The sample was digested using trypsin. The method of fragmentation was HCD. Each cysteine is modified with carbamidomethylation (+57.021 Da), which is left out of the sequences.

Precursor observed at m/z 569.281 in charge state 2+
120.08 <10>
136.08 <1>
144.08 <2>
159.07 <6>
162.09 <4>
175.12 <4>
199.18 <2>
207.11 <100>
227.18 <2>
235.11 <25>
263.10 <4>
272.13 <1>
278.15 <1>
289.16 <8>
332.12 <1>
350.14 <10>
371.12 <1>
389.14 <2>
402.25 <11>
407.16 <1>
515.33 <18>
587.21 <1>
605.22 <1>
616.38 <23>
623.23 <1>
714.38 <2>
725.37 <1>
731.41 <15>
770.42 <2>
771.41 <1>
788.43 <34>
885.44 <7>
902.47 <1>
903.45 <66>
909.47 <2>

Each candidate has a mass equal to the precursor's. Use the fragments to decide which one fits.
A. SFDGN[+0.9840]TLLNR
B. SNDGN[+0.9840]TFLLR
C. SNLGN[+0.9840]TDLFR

Candidate A: SFDGN[+0.9840]TLLNR. b and y ions matched: 12 for A, 1 for B and 1 for C.

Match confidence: 99%
Peak assignments: 120.08 is Imm-F; 175.12 is y1; 199.18 is int. LL-CO; 207.11 is a2; 227.18 is int. LL; 235.11 is b2; 263.10 is int. FD; 272.13 is y2-NH3; 289.16 is y2; 332.12 is b3-H2O; 350.14 is b3; 402.25 is y3; 407.16 is b4; 515.33 is y4; 605.22 is b6-H2O; 616.38 is y5; 623.23 is b6; 714.38 is y6-NH3; 731.41 is y6; 770.42 is y7-H2O; 771.41 is y7-NH3; 788.43 is y7; 885.44 is y8-H2O; 903.45 is y8